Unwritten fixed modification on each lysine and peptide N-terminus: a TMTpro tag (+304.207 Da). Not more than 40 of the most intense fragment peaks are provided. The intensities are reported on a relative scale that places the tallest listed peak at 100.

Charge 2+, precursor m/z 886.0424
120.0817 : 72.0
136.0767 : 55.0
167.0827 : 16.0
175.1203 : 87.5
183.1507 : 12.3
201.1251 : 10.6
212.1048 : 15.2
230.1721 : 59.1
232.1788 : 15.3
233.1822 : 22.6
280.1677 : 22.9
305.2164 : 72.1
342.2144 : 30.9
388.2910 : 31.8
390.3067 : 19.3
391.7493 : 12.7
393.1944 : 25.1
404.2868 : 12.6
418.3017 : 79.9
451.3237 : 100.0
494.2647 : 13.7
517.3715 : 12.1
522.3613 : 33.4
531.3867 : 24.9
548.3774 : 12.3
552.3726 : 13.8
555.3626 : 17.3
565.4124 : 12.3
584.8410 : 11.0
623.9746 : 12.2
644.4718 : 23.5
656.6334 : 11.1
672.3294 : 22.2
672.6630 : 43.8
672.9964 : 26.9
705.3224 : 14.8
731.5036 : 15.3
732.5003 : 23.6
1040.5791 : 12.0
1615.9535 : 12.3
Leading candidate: LLLSPNNYTK
Reliability: confident, 99%
PTMs: only the fixed ones; Molecular formula: C69[13C]14H137N15[15N]4O22; Calculated mass: 1770.0537 Da; Precursor mass error: +9.4 ppm; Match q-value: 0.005; Precursor neutral mass: 1770.070 Da; Residues whose order the peaks leave open: P5-Y8
Peak identities:
136.0767 → imm. Y
305.2164 → intact tag
390.3067 → a1
418.3017 → b1
451.3237 → y1
531.3867 → b2
552.3726 → y2
644.4718 → b3
731.5036 → b4
1040.5791 → y6

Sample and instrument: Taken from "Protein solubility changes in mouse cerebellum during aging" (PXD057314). The analysed material came from Mus musculus. Conditions of this sample: run type: fraction series; material: cerebellum; fraction: 42. Digest: trypsin. Run on Orbitrap Exploris 480, fragmented with HCD.